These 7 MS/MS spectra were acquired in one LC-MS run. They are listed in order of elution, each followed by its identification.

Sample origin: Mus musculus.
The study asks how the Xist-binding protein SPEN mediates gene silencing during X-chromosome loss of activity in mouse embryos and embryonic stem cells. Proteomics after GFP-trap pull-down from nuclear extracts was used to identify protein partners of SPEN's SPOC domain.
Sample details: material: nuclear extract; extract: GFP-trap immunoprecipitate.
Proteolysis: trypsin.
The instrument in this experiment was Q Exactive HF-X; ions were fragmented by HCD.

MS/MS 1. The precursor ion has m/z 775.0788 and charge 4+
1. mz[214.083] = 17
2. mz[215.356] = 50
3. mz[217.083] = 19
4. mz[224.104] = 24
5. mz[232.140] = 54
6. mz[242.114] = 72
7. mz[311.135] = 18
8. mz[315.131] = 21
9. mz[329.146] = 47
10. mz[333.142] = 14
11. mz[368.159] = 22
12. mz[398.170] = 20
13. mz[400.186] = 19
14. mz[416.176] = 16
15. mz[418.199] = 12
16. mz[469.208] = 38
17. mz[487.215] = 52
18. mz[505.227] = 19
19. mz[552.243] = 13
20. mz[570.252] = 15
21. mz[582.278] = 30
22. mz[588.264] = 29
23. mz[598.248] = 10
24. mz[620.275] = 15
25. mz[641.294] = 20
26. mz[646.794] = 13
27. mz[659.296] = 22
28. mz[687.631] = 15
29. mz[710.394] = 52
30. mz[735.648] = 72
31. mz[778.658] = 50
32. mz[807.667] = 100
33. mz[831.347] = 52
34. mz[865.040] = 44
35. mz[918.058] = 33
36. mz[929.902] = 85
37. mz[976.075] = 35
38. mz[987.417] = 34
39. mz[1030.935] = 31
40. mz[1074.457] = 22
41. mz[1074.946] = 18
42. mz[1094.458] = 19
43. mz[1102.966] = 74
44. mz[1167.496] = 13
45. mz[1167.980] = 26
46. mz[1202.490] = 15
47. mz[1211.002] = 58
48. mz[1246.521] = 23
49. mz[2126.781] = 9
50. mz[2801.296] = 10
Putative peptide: ATSSGTTASEGSSDGSGNHNEGSTGREGTGEGR (0.90)
Source protein: Trinucleotide repeat-containing gene 6C protein (Tnrc6c, Q3UHC0)
Position in protein: 388-420
Precursor neutral mass: 3096.286 Da
Order not fixed by the main ion series: A1-T6, G15-N20, G22-T29, G30-E31, G32-R33
Labelled peaks:
- 217.083: int(SE)
- 232.140: y2+
- 242.114: b3-H2O+
- 329.146: b4-H2O+
- 333.142: int(TSSG)
- 400.186: y4-H2O+
- 418.199: y4+
- 487.215: b6-H2O+
- 505.227: b6+
- 582.278: y12++
- 588.264: b7-H2O+
- 620.275: y19+++
- 646.794: y13++
- 659.296: b8-H2O+
- 687.631: y21+++
- 735.648: y23+++
- 778.658: y24+++
- 807.667: y25+++
- 831.347: y26+++
- 865.040: y27+++
- 929.902: y19++
- 987.417: y20++
- 1030.935: y21++
- 1074.457: y22++
- 1094.458: y23-NH3++
- 1102.966: y23++
- 1167.496: y24++
- 1202.490: y25-NH3++
- 1211.002: y25++
- 1246.521: y26++

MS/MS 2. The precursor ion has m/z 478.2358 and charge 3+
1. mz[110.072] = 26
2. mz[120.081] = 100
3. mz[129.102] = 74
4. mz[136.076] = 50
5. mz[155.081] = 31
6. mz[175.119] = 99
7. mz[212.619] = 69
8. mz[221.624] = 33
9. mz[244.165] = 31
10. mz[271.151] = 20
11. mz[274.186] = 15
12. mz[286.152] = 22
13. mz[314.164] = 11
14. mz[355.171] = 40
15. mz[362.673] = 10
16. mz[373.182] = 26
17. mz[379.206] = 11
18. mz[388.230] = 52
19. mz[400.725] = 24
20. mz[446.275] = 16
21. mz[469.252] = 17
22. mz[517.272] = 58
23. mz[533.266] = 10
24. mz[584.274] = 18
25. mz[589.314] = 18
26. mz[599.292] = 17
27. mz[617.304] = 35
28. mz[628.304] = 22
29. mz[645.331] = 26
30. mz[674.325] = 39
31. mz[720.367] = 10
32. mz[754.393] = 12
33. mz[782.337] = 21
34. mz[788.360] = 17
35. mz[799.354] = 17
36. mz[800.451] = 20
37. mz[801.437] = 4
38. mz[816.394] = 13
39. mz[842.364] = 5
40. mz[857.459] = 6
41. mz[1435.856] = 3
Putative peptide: ERSPFGNQENVR (0.99)
Precursor neutral mass: 1431.686 Da
Order not fixed by the main ion series: E1-R2, P4-F5
Labelled peaks:
- 120.081: Imm-F
- 175.119: y1+
- 274.186: y2+
- 286.152: b2+
- 314.164: y5-H2O++
- 355.171: b3-H2O+
- 373.182: b3+
- 388.230: y3+
- 517.272: y4+
- 599.292: b5-H2O+
- 617.304: b5+
- 628.304: y5-NH3+
- 645.331: y5+
- 674.325: b6+
- 788.360: b7+
- 816.394: y7+

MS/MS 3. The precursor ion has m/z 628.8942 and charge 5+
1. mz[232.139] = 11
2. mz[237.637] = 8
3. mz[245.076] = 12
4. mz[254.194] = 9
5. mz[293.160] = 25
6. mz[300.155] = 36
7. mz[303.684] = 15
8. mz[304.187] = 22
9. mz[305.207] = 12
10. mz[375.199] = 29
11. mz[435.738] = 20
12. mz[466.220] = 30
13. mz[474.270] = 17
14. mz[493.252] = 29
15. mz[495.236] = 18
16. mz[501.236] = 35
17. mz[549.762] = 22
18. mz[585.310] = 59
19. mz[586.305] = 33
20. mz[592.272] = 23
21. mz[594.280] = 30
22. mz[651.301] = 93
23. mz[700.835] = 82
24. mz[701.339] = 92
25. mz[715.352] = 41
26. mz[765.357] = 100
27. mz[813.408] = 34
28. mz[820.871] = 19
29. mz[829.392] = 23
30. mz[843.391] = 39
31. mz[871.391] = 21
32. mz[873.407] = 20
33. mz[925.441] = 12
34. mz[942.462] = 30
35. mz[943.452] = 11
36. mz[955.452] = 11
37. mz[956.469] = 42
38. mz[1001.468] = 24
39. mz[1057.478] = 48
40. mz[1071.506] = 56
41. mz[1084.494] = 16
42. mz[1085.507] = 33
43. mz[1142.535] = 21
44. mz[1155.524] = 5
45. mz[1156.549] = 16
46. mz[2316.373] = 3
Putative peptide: KEQSRQDEPPSNSQEVNSDDRQPQWR (0.90)
Precursor neutral mass: 3139.435 Da
Order not fixed by the main ion series: K1-E8, P10-N12, S18-D19, R21-Q22, P23-R26
Labelled peaks:
- 245.076: int(DE)
- 435.738: y6++
- 466.220: b12+++
- 493.252: y7++
- 501.236: b8++
- 549.762: b9++
- 586.305: y4+
- 594.280: y9++
- 651.301: y10++
- 700.835: y11++
- 701.339: y11++ 13C
- 765.357: y12++
- 820.871: y13-NH3++
- 829.392: y13++
- 1001.468: b8+

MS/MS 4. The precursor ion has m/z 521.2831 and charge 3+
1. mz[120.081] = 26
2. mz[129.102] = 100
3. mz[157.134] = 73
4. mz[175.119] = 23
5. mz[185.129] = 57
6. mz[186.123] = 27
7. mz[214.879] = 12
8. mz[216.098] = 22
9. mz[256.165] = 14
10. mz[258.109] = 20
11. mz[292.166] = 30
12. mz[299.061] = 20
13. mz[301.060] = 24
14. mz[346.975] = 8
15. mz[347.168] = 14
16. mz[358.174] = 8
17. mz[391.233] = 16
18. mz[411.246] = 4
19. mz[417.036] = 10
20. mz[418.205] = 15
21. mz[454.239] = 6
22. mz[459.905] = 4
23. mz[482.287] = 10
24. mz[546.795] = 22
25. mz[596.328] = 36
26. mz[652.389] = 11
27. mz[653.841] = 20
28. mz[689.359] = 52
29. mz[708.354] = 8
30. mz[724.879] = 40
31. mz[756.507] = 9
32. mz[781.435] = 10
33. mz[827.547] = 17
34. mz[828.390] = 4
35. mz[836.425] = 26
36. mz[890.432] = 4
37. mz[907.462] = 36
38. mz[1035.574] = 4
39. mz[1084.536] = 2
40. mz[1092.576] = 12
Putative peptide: LAADVGKAGAEREFK (0.99)
Source protein: ADP/ATP translocase 2 (Slc25a5, P51881)
Position in protein: 141-155
Precursor neutral mass: 1560.827 Da
Order not fixed by the main ion series: G6-K7, G9-K15
Labelled peaks:
- 120.081: Imm-F
- 129.102: y1-H2O+
- 157.134: a2+
- 185.129: b2+
- 186.123: int(GK)
- 256.165: b3+
- 258.109: int(AAD)
- 454.239: y8++
- 459.905: y13+++
- 546.795: y10++
- 596.328: y11++
- 653.841: y12++
- 689.359: y13++
- 724.879: y14++
- 836.425: y7+
- 890.432: y8-NH3+
- 907.462: y8+
- 1092.576: y10+

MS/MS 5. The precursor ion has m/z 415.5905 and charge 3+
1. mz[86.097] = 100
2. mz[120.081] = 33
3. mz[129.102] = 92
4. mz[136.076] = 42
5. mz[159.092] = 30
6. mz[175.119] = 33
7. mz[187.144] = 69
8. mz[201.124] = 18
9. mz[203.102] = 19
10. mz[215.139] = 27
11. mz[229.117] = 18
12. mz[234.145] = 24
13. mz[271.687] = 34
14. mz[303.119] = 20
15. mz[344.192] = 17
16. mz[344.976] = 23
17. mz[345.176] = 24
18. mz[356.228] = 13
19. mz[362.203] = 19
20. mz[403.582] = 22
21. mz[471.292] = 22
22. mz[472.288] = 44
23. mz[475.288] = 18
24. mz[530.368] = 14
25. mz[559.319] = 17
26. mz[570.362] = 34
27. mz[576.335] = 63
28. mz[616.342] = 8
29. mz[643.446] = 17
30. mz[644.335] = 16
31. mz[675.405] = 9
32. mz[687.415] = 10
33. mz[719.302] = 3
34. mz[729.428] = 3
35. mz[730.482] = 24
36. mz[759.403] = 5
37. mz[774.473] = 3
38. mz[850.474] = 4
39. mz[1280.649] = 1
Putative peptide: TLKQVVTLQSK (0.99)
Source protein: DNA mismatch repair protein Msh6 (Msh6, P54276)
Position in protein: 883-893
Precursor neutral mass: 1243.750 Da
Order not fixed by the main ion series: T1-L2, K3-Q4, S10-K11
Labelled peaks:
- 86.097: Imm-L/I
- 129.102: y1-H2O+
- 187.144: a2+
- 201.124: int(VT)
- 215.139: b2+
- 234.145: y2+
- 344.192: y3-H2O+
- 345.176: y3-NH3+
- 356.228: int(KQV)
- 362.203: y3+
- 471.292: b4+
- 475.288: y4+
- 570.362: b5+
- 576.335: y5+
- 675.405: y6+
- 774.473: y7+

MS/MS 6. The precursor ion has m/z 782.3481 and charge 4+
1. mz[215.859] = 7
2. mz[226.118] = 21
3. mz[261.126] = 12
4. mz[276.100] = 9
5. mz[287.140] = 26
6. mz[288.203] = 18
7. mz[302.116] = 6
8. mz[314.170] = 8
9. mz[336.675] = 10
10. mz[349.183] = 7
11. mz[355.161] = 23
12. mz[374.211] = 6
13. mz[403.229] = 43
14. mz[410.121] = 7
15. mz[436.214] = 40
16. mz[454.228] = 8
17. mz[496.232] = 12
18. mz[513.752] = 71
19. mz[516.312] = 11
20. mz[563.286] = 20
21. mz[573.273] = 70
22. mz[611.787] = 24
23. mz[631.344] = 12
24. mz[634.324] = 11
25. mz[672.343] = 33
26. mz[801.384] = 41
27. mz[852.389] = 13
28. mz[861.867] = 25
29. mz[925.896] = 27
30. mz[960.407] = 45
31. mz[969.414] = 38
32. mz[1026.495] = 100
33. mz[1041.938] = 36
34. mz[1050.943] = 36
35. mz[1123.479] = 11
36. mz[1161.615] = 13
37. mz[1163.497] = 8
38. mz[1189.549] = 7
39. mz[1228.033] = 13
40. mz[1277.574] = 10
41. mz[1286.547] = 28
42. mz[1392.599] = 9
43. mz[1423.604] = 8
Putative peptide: [+42.0106]-MQSFREQSSYHGNQQSYPQEVHSSSR (0.99)
Source protein: Transcription factor 20 (Tcf20, Q9EPQ8)
Position in protein: 1-26
Precursor neutral mass: 3125.363 Da
Order not fixed by the main ion series: M1-Q2, S3-S9, G12-Q14, P18-Q19, S24-R26
Labelled peaks:
- 226.118: int(PQ)
- 287.140: y5++
- 302.116: b2+
- 336.675: y6++
- 349.183: y3+
- 355.161: int(PQE)
- 436.214: y4+
- 454.228: int(PQEV)
- 513.752: y9++
- 573.273: y5+
- 672.343: y6+
- 801.384: y7+
- 852.389: y15++
- 861.867: b14++
- 925.896: b15++
- 960.407: b16-H2O++
- 969.414: b16++
- 1026.495: y9+
- 1041.938: b17-H2O++
- 1050.943: b17++
- 1123.479: b9+
- 1163.497: b19++
- 1189.549: y10+
- 1286.547: b10+
- 1423.604: b11+

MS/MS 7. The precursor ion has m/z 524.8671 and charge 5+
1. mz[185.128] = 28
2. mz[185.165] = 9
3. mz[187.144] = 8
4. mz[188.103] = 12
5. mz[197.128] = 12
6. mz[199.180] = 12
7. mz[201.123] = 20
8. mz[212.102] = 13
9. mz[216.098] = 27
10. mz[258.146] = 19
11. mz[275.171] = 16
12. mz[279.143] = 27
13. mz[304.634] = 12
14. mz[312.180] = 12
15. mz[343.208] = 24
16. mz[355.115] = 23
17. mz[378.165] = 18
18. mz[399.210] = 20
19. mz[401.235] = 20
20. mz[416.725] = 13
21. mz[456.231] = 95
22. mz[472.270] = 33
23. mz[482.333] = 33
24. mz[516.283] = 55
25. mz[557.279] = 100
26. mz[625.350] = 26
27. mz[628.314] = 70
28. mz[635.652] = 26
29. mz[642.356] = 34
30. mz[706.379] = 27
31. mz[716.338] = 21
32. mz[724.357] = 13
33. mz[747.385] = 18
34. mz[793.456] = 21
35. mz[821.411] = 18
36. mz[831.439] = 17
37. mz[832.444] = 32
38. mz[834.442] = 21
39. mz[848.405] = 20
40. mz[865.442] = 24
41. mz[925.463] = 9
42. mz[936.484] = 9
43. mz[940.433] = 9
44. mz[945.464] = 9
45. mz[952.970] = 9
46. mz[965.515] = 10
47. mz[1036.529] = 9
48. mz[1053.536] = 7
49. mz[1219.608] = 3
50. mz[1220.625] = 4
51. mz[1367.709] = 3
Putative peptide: QMQTHFLALKEHLTNEAATGSHR (0.90)
Source protein: Uveal autoantigen with coiled-coil domains and ankyrin repeats (Uaca, Q8CGB3)
Position in protein: 520-542
Precursor neutral mass: 2619.299 Da
Order not fixed by the main ion series: Q1-A17, H22-R23
Labelled peaks:
- 279.143: y5++
- 304.634: b5-H2O++
- 312.180: y2+
- 378.165: b6-H2O++
- 399.210: y3+
- 456.231: y4+
- 557.279: y5+
- 628.314: y6+
- 724.357: b12-NH3++
- 940.433: b8-NH3+
- 952.970: b16-NH3++